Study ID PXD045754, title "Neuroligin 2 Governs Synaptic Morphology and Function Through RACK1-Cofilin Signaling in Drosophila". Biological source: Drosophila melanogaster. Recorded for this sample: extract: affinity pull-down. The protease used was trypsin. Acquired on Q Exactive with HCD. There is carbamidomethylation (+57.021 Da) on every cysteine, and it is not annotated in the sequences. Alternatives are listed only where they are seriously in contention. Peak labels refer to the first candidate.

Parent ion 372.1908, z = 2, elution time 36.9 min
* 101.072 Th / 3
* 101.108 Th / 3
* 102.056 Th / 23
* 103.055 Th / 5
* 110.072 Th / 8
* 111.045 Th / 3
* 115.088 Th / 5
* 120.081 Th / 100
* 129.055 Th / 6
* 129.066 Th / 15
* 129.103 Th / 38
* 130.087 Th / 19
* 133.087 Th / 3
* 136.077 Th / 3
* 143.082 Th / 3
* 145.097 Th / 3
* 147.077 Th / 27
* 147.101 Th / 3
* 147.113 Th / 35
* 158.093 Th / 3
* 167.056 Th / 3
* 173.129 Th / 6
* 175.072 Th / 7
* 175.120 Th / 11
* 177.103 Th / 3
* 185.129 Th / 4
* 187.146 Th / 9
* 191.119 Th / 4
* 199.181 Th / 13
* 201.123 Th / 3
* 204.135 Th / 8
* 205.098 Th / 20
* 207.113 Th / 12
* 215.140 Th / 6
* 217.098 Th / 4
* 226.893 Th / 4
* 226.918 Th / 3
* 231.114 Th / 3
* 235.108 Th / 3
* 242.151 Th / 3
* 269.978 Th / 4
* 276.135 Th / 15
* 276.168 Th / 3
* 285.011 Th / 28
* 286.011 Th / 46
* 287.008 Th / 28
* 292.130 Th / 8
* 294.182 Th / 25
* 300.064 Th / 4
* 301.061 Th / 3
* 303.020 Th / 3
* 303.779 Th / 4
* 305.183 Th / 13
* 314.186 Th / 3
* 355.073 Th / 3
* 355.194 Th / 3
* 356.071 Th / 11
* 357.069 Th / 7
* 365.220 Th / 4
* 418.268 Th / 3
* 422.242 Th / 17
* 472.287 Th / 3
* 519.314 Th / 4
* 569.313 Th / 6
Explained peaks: 101.108 immonium K, 120.081 immonium F, 129.103 y1-18, 130.087 y1-17, 147.077 a2, 147.113 y1, 175.072 b2, 276.135 int. FGA, 292.130 int. SFG, 294.182 y2, 365.220 y3, 422.242 y4, 569.313 y5
Best match: SSFGAFK
Confidence: 0.99
Modified residues: none
Theoretical neutral mass: 742.3650 Da
From protein: ATP synthase subunit d, mitochondrial (ATPsynD, Q24251)
Residues: 26-32
Neutral mass: 742.367 Da